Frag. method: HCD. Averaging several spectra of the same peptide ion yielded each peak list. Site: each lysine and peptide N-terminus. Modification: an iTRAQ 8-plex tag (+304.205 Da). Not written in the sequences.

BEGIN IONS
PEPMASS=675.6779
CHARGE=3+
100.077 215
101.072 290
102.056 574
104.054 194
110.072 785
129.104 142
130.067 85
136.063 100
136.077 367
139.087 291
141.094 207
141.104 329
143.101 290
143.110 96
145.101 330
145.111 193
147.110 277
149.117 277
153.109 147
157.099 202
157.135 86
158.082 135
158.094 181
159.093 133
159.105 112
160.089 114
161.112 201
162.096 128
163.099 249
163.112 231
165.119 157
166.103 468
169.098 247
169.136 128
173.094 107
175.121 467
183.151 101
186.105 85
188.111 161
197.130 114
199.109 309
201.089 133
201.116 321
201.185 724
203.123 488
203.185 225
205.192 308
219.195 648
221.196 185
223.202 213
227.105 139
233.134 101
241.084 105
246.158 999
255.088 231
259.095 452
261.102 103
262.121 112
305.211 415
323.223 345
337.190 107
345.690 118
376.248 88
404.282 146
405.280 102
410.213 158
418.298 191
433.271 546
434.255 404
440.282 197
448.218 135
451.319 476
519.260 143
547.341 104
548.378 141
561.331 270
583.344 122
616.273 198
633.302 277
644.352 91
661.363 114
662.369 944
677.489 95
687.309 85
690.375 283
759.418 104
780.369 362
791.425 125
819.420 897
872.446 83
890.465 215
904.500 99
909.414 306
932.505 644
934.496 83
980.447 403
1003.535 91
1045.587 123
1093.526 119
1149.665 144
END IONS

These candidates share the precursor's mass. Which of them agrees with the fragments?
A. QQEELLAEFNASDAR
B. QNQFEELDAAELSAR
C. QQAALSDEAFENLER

A, namely QQEELLAEFNASDAR.

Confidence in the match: 99%
Interpreted peaks:
| m/z | ion |
|---|---|
| 246.16 | y2 |
| 819.42 | b4 |
| 932.51 | b5 |
| 102.06 | immonium E |
| 433.27 | b1 |
| 175.12 | y1 |
| 305.21 | tag ion |
| 980.45 | y9 |
| 780.37 | y7 |
| 909.41 | y8 |
| 101.07 | immonium Q |
| 690.38 | b3 |
| 633.30 | y6 |
| 561.33 | b2 |
| 616.27 | y6-NH3 |
| 158.09 | y1-NH3 |
| 519.26 | y5 |
| 448.22 | y4 |
| 791.43 | a4 |
| 1045.59 | b6 |
| 1093.53 | y10 |
| 405.28 | a1 |
| 904.50 | a5 |